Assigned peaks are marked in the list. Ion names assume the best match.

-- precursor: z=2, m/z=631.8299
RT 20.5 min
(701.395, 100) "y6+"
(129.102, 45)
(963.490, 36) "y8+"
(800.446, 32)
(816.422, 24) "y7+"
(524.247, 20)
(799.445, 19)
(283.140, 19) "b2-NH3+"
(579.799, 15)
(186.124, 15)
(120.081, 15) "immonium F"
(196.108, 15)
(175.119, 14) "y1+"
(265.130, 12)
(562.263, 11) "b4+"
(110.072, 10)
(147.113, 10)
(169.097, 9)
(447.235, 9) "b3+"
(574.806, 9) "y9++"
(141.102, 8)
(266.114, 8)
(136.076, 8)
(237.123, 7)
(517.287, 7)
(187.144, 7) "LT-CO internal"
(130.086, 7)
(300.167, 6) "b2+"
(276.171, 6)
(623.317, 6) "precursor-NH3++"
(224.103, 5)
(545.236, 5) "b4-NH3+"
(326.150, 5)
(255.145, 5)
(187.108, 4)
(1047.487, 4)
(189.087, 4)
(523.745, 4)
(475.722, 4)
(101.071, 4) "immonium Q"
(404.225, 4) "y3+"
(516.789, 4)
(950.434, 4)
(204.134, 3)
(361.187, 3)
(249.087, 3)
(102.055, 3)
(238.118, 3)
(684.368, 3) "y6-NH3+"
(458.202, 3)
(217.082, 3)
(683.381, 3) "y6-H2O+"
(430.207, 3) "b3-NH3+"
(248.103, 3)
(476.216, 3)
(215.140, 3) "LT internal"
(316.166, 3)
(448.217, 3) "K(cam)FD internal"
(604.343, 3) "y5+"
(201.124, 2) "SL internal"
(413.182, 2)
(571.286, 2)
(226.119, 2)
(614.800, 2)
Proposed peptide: NK(cam)FDPSLTQR (moderate, 75%)
Observed mass: 1261.645 Da

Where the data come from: Organisms in this study: Homo sapiens and Mycobacterium tuberculosis H37Rv. Conditions of this sample: material: exhaled breath condensate; extract: total protein, trypsin digest. Proteins were subjected to digestion with trypsin. The spectra were recorded on Q Exactive HF-X.